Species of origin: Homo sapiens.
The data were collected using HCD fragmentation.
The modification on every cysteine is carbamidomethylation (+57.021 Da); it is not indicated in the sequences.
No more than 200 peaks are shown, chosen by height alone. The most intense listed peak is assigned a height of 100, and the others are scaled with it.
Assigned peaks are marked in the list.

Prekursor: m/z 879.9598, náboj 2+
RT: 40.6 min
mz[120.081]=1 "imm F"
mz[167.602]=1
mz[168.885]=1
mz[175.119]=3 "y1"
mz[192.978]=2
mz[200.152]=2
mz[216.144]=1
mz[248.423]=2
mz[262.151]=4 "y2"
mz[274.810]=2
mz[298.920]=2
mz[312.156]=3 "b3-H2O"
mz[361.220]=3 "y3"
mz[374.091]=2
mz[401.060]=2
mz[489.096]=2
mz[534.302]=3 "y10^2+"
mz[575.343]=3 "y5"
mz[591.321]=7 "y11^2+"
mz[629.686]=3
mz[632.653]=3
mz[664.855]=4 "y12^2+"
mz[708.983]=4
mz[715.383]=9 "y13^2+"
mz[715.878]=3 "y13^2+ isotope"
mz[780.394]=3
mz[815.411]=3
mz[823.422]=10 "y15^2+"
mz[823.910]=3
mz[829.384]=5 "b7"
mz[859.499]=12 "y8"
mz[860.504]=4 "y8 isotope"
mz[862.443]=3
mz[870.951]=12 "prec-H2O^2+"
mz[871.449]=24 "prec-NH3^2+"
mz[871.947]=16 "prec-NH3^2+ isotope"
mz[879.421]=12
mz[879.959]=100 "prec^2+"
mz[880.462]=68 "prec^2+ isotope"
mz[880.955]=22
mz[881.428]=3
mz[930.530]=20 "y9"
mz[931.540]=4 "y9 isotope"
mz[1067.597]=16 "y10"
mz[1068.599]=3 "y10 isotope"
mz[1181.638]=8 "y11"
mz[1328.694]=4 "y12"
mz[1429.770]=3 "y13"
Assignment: ISETFNHANGLTLVSR [almost certain, 99%]
Chemical formula: C76H123N23O25
Theoretical neutral mass: 1757.9060 Da
Precursor error: -0.6 ppm
Explained intensity: 82%
Precursor neutral mass: 1757.905 Da